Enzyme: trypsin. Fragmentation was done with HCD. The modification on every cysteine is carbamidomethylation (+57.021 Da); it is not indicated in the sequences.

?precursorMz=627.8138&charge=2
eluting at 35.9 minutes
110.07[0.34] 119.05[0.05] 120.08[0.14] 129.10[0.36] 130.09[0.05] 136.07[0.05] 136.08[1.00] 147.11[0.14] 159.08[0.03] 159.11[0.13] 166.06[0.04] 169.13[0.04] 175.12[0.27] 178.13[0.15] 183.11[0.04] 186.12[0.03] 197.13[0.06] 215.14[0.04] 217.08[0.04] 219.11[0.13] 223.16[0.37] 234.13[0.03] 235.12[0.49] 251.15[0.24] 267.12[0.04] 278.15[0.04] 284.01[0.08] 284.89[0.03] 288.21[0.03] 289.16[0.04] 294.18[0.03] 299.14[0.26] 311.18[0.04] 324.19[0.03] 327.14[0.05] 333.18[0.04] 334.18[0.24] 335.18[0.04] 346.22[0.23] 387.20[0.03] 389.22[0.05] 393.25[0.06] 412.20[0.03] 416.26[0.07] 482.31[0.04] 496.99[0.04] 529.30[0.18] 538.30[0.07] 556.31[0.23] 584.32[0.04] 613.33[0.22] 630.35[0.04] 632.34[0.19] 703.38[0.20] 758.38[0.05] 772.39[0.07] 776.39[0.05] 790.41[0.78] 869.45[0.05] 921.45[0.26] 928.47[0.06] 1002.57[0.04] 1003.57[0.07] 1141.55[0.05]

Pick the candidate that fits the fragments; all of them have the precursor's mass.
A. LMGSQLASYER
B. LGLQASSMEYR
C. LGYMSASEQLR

LGYMSASEQLR, labeled C.

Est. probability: 99%
Interpreted peaks: y1 at 175.12 | y2 at 288.21 | y3 at 416.26 | y5 at 632.34 | y6 at 703.38 | y7 at 790.41 | y8 at 921.45 | y10 at 1141.55 | b3 at 334.18 | imm(Y) at 136.08